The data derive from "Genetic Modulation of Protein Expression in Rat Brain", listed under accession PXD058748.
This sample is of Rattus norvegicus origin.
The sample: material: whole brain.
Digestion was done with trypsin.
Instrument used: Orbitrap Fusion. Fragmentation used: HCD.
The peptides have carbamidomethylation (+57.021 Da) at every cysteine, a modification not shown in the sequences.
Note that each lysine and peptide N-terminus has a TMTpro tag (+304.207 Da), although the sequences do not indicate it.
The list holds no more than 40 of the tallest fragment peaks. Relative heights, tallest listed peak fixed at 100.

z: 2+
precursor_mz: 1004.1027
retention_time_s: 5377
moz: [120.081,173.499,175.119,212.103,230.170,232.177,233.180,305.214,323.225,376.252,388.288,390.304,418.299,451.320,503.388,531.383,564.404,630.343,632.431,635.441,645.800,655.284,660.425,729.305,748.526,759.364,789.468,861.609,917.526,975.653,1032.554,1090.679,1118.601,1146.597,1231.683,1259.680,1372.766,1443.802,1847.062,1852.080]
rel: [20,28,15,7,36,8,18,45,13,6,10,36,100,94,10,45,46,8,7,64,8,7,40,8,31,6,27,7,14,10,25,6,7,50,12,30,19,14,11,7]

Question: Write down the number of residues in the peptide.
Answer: 12 residues in total.

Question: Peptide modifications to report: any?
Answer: Modifications to report: none.

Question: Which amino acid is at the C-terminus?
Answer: That is lysine (K).

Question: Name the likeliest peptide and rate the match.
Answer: LIEEQDNIIALK (confidence 99%)

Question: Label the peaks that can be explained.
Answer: 418.299 b1; 451.320 y1; 635.441 y3; 1146.597 b7; 564.404 y2; 305.214 tag ion; 531.383 b2; 660.425 b3; 390.304 a1; 748.526 y4; 1259.680 b8; 789.468 b4; 1032.554 b6; 1372.766 b9; 1443.802 b10; 917.526 b5; 1231.683 a8; 975.653 y6; 503.388 a2; 1118.601 a7; 861.609 y5; 632.431 a3; 1090.679 y7

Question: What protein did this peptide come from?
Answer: Guanylate-binding protein 2 (Gbp2, Q63663), residues 540 to 551.

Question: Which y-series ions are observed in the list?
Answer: y1, y2, y3, y4, y5, y6 and y7.

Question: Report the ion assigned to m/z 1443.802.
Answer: m/z 1443.802, ion b10, the first 10 residues (LIEEQDNIIA), charge 1+.